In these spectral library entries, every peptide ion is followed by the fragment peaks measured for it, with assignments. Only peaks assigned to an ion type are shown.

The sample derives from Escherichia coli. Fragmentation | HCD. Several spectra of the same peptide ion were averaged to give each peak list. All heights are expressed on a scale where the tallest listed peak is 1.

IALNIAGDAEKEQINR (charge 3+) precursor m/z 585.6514
157.134=0.643 "a2"
173.092=0.085 "internal AE-CO"
175.119=0.248 "y1"
185.128=0.786 "b2"
201.087=0.104 "internal AE"
289.162=0.127 "y2"
298.212=0.074 "b3"
341.219=0.150 "internal LNI"
394.224=0.064 "y6++"
402.246=0.092 "y3"
494.265=0.157 "y8++"
530.305=0.192 "y4"
551.778=0.087 "y9++"
580.289=0.437 "y10++"
606.802=0.062 "y11-H2O++"
607.297=0.072 "y11-NH3++"
615.807=1.000 "y11++"
659.347=0.331 "y5"
672.350=0.423 "y12++"
720.858=0.099 "y13-NH3++"
729.371=0.442 "y13++"
777.399=0.080 "y14-NH3++"
785.913=0.353 "y14++"
787.442=0.281 "y6"
821.431=0.263 "y15++"
916.488=0.177 "y7"
987.523=0.220 "y8"
1102.549=0.119 "y9"
1159.570=0.466 "y10"
1230.608=0.503 "y11"
Estimated probability: 99%

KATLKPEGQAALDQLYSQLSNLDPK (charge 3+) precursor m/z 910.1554
200.139=0.145 "b2"
226.154=0.120 "y2-H2O"
244.165=1.000 "y2"
359.196=0.116 "y3"
414.272=0.176 "b4"
542.367=0.282 "b5"
548.311=0.164 "b11++"
586.322=0.118 "y5"
604.853=0.108 "b12++"
662.367=0.257 "b13++"
673.351=0.304 "y6"
726.396=0.259 "b14++"
782.939=0.154 "b15++"
786.437=0.253 "y7"
1001.527=0.577 "y9"
1024.576=0.107 "b10"
1095.617=0.166 "b11"
1164.589=0.680 "y10"
1208.703=0.116 "b12"
1277.669=0.217 "y11"
1323.720=0.166 "b13"
1520.768=0.181 "y13"
Estimated probability: 99%

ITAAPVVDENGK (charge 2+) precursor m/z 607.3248
84.045=0.208 "E-H2O immonium"
84.081=0.225 "K-NH3 immonium"
86.097=0.993 "L/I immonium"
129.102=0.285 "y1-H2O"
130.086=0.121 "y1-NH3"
145.097=0.051 "internal TA-CO"
147.113=0.193 "y1"
169.097=0.059 "internal AP"
173.092=0.169 "internal TA"
187.144=0.431 "a2"
197.128=0.843 "b2-H2O"
204.134=0.085 "y2"
215.139=0.330 "b2"
244.129=0.191 "internal TAA"
268.165=1.000 "b3-H2O"
286.176=0.259 "b3"
318.177=0.144 "y3"
329.218=0.118 "a4"
357.214=0.090 "b4"
411.225=0.104 "internal PVVD"
429.220=0.266 "y8++"
447.220=0.169 "y4"
540.266=0.071 "internal PVVDE"
562.247=0.233 "y5"
661.315=0.324 "y6"
760.383=0.105 "y7"
840.413=0.111 "y8-NH3"
857.436=0.936 "y8"
928.473=0.136 "y9"
999.510=0.228 "y10"
Estimated probability: 99%

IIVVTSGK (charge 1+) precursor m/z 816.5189
72.081=0.135 "V immonium"
86.097=0.254 "L/I immonium"
199.144=0.102 "internal VV"
199.181=0.250 "a2"
204.134=0.242 "y2"
227.175=0.974 "b2"
291.166=0.419 "y3"
300.191=0.075 "internal VVT"
326.243=1.000 "b3"
392.213=0.818 "y4"
425.313=0.222 "b4"
491.282=0.499 "y5"
590.351=0.284 "y6"
Estimated probability: 99%